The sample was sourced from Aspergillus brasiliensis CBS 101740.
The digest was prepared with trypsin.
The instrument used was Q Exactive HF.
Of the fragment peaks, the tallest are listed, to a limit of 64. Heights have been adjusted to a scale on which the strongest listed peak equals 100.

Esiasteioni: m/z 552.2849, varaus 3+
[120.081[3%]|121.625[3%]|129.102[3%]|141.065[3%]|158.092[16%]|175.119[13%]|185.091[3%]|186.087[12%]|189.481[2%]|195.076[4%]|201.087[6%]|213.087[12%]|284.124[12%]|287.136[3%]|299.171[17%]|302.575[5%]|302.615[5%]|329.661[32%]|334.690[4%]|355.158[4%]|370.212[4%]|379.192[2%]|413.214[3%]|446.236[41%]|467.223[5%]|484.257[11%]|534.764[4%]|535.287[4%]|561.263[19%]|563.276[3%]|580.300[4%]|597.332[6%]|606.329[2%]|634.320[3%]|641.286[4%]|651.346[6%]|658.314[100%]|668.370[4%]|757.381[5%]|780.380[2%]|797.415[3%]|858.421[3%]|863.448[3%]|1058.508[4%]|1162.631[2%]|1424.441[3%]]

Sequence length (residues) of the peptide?
The peptide is 16 residues long.

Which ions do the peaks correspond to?
175.119 y1 +R | 446.236 y4 +AAE | 561.263 y5 +D | 658.314 y6 +P | 329.661 y6(2+) | 757.381 y7 +V | 379.192 y7(2+) | 858.421 y8 +T | 1058.508 y10 +AE | 186.087 b2 +NA | 299.171 b3 +L | 413.214 b4 +N | 484.257 b5 +A | 597.332 b6 +L | 668.370 b7 +A | 797.415 b8 +E | 287.136 y2-NH3 | 641.286 y6-NH3 | 467.223 b5-NH3 | 580.300 b6-NH3 | 651.346 b7-NH3 | 780.380 b8-NH3 | 158.092 a2 | 185.091 int PD-CO | 201.087 int AE | 213.087 int PD | 284.124 int PDA | 355.158 int PDAA

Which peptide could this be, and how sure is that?
1. NALNALAETVPDAAER, probability 0.99